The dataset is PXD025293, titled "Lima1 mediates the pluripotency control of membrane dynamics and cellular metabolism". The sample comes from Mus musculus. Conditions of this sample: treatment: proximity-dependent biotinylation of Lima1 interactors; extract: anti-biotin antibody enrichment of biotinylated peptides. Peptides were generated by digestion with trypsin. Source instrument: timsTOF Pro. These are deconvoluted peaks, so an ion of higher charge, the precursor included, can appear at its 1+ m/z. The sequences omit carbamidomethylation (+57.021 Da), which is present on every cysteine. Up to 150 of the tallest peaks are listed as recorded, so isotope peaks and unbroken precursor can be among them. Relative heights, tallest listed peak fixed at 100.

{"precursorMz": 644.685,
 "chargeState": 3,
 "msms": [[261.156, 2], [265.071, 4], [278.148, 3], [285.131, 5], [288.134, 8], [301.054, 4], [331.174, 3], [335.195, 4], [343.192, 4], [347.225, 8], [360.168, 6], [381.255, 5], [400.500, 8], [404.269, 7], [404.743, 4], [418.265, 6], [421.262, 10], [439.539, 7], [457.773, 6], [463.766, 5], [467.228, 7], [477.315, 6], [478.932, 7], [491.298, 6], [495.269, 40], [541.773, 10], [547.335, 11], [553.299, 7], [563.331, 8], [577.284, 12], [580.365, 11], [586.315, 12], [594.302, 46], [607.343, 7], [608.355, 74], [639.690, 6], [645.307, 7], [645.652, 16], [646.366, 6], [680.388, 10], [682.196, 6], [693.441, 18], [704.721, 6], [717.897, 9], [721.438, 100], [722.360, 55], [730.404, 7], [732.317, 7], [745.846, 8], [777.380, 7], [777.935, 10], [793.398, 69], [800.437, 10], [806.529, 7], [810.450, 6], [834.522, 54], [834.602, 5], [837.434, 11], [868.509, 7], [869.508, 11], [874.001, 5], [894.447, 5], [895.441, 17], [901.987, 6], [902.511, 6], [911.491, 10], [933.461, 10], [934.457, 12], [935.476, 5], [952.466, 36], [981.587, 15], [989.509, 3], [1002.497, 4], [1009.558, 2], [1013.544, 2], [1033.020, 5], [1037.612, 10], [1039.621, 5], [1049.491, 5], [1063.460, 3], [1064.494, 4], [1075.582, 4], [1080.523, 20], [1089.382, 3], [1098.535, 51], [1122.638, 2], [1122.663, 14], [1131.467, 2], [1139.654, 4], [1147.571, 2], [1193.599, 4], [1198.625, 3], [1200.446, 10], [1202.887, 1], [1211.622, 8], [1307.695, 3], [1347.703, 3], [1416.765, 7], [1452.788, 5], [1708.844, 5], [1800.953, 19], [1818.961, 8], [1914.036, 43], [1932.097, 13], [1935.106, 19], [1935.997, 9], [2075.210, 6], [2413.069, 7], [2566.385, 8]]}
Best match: LPFHLILFGTAQNFWK
Conf.: 99%
Chemical formula: C97H138N22O20
Theoretical neutral mass: 1931.0458 Da
Intensity explained: 51%
Backbone bonds with an ion: 12 of 15
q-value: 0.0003
Measured neutral mass: 1931.033 Da
What each peak is:
594.302,y4
722.360,y5
793.398,y6
894.447,y7
1098.535,y9
1211.622,y10
1818.961,y15
495.269,b4
608.355,b5
721.438,b6
834.522,b7
981.587,b8
491.298,b8(2+)
1139.654,b10
1452.788,b13
800.437,b14(2+)
933.461,y8-H2O
467.228,y8-H2O(2+)
1080.523,y9-H2O
1193.599,y10-H2O
1800.953,y15-H2O
717.897,b13-H2O(2+)
693.441,a6
806.529,a7
477.315,int(HLIL)